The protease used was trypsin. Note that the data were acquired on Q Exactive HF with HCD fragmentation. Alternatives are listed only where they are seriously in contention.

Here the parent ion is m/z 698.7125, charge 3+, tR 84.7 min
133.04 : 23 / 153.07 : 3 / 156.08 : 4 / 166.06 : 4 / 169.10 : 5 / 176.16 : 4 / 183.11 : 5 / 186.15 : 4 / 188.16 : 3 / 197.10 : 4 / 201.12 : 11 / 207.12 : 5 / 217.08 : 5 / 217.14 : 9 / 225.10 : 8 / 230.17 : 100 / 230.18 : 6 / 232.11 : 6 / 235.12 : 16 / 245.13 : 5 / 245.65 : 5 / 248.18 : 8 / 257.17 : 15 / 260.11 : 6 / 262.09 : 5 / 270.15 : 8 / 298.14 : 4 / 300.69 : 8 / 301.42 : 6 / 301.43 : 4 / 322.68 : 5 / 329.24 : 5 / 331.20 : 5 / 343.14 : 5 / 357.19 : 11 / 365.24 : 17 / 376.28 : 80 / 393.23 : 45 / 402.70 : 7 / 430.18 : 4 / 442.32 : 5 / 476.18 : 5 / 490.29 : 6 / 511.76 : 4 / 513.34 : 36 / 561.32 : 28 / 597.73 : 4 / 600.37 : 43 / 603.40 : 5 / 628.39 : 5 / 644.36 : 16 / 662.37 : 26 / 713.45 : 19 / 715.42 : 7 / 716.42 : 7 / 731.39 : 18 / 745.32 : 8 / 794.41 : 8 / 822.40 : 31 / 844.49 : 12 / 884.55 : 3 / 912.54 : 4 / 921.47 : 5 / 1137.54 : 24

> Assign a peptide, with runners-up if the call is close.
[TMT6plex]-YPATC[Carbamidomethyl]VTDIMLSHK[TMT6plex], secure

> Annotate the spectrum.
133.04 (immonium C(cam)) | 169.10 (PA internal) | 183.11 (VT-H2O internal) | 197.10 (SH-CO internal) | 201.12 (VT internal) | 217.08 (TD internal) | 217.14 (IM-CO internal) | 225.10 (SH internal) | 230.17 (intact tag) | 232.11 (C[Carbamidomethyl]V-CO internal) | 245.13 (IM internal) | 257.17 (y2²⁺) | 260.11 (C[Carbamidomethyl]V internal) | 262.09 (TC[Carbamidomethyl] internal) | 270.15 (PAT internal) | 300.69 (y3²⁺) | 365.24 (a1) | 376.28 (y1) | 393.23 (b1) | 430.18 (PATC[Carbamidomethyl] internal) | 476.18 (C[Carbamidomethyl]VTD internal) | 490.29 (b2) | 513.34 (y2) | 561.32 (b3) | 600.37 (y3) | 644.36 (b4-H2O) | 662.37 (b4) | 713.45 (y4) | 794.41 (y12-NH3²⁺) | 822.40 (b5) | 844.49 (y5) | 921.47 (b6) | 1137.54 (b8)

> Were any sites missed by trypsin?
No.

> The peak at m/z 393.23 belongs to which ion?
The peak at m/z 393.23 belongs to b1, i.e. the first residue (Y), charge 1+.

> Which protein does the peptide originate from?
Serine/threonine-protein kinase SIK3 (Sik3, Q6P4S6), residues 1343 to 1356.

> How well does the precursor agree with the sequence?
Calc. m/z 698.7091, error +4.8 ppm.